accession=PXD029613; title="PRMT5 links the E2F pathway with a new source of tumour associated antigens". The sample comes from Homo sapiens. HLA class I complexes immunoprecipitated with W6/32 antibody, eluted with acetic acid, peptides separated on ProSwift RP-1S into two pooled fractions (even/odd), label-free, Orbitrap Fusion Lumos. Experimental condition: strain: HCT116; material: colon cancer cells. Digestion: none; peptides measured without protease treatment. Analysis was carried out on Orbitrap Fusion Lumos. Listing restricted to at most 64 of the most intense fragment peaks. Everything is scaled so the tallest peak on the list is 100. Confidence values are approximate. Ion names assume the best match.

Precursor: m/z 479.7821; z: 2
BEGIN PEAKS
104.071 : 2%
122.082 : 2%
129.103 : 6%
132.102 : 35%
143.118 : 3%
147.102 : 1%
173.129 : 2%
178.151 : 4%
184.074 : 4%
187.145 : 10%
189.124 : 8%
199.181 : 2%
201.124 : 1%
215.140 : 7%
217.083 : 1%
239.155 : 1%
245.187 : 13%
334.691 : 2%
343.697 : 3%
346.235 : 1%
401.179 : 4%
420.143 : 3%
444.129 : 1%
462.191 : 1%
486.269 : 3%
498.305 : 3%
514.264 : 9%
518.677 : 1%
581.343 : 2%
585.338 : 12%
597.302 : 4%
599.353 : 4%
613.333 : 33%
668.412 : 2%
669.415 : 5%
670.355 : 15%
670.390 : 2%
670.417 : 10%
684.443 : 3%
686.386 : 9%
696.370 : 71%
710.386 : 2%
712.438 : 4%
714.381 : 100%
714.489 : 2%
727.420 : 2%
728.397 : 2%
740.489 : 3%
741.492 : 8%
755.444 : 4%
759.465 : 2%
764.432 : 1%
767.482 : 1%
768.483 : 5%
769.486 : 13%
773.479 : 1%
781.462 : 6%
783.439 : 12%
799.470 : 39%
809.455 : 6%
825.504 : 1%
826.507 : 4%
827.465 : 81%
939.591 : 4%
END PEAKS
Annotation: y1 +L 132.10, y2 +L 245.19, y3 +T 346.24, y6 +RLV 714.49, b3 +DER 401.18, b4 +L 514.26, b5 +V 613.33, b6 +T 714.38, b7 +L 827.47, y7-NH3 826.51, b6-H2O 696.37, b7-H2O 809.46, a2 217.08, a4 486.27, a5 585.34, a6 686.39, a7 799.47, int. VT-CO 173.13, int. TL-CO 187.15, int. VT 201.12, int. TL 215.14, int. ERLV 498.31
First choice: DERLVTLL
Confidence: confident
Modifications: none | Theoretical neutral mass: 957.5495 Da | Precursor mass error: +0.2 ppm | Share of listed intensity explained: 73% | Backbone bonds with an ion: 6 of 7 | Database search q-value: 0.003 | From protein: Cytokine receptor-like factor 3 (CRLF3, Q8IUI8) | Protein positions: 71-78 | Neutral mass: 957.550 Da